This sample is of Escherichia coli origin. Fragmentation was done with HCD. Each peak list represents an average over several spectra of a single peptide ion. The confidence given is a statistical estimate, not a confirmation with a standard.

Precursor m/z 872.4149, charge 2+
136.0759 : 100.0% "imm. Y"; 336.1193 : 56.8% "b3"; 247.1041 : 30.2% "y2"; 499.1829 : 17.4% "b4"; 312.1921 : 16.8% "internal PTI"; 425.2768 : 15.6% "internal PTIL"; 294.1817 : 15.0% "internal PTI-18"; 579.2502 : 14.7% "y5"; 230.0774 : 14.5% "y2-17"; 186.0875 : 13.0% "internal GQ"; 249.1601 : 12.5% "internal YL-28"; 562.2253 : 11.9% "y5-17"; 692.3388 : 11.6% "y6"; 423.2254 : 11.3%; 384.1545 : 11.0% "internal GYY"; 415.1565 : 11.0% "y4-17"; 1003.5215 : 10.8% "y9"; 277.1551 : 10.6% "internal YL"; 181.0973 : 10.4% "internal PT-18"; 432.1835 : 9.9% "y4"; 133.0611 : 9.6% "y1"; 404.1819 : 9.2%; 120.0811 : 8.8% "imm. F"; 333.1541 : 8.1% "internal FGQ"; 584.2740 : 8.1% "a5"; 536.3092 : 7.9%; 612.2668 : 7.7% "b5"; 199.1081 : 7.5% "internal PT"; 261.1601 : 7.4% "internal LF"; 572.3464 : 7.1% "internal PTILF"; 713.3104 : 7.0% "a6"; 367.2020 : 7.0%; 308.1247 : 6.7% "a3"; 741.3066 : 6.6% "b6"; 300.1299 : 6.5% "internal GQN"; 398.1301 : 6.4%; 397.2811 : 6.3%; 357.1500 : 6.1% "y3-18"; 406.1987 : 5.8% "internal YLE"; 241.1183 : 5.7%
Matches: {"DGYYLEPTILFGQNN": "secure, 99%"}
Modified residues: none | Formula: C80H114N18O26 | Monoisotopic mass: 1742.8152 Da | Explained intensity: 90% | Cleavages seen: 9 of 14 | Organism: Escherichia coli | Stretches of unproven order: D1-Y3, P7-I9, G12-Q13